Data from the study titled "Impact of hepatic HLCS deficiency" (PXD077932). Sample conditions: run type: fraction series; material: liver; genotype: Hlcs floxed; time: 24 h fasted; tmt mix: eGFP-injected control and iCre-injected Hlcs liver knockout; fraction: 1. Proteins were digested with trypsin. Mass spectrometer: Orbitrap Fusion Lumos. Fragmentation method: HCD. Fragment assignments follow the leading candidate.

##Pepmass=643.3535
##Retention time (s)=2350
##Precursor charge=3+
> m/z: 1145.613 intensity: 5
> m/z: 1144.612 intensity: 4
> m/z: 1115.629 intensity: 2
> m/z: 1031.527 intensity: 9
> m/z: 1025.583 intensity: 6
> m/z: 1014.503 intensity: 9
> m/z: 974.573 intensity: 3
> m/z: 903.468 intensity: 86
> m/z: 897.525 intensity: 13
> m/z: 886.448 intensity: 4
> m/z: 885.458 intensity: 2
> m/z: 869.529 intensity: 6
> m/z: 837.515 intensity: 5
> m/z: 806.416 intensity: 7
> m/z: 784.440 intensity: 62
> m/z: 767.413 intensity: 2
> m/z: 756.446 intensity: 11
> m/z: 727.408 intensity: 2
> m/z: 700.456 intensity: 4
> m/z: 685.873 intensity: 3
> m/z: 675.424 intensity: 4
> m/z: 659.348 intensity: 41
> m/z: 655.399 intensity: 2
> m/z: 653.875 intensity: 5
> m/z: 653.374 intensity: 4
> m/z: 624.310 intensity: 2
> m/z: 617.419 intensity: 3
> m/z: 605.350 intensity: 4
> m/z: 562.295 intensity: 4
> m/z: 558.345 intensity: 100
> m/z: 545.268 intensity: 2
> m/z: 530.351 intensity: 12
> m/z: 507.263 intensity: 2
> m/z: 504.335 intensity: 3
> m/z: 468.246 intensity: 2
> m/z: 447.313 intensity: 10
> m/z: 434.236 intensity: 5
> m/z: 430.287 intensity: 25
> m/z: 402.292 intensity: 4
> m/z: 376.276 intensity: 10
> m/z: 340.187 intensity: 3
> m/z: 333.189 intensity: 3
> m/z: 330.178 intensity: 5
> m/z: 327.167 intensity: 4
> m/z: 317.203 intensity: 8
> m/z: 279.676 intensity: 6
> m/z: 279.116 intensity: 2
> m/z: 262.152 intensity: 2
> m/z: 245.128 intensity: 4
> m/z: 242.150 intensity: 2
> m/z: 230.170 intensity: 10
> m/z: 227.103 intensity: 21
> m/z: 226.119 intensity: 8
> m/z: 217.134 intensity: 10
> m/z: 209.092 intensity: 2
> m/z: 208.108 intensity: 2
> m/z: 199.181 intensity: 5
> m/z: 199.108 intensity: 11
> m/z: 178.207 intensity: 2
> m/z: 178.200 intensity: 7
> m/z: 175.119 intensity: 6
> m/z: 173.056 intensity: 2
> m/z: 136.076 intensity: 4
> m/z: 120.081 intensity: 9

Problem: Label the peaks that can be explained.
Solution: 175.119 [y1], 262.152 [y2], 333.189 [y3], 434.236 [y4], 562.295 [y5], 659.348 [y6], 330.178 [y6^2], 806.416 [y7], 903.468 [y8], 1031.527 [y9], 1144.612 [y10], 317.203 [b1], 430.287 [b2], 558.345 [b3], 655.399 [b4], 784.440 [b5], 897.525 [b6], 1025.583 [b7], 545.268 [y5-NH3], 885.458 [y8-H2O], 886.448 [y8-NH3], 1014.503 [y9-NH3], 507.263 [y9-H2O^2], 767.413 [b5-NH3], 402.292 [a2], 530.351 [a3], 756.446 [a5], 869.529 [a6], 199.108 [internal-PE-CO], 209.092 [internal-PE-H2O], 217.134 [internal-PF-CO], 226.119 [internal-QP], 227.103 [internal-PE], 242.150 [internal-LQ], 245.128 [internal-PF], 327.167 [internal-PQT], 340.187 [internal-PEI], 468.246 [internal-LQPE], 120.081 [Imm-F], 230.170 [whole tag], 1145.613 [y10+i]

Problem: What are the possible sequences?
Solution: (+229.16)-SLQPEIQPFPQTASR - 99%

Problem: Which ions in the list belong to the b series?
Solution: b1, b2, b3, b4, b5, b6 and b7.

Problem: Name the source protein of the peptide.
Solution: Histidine-rich glycoprotein (Hrg, Q9ESB3), residues 488 to 502.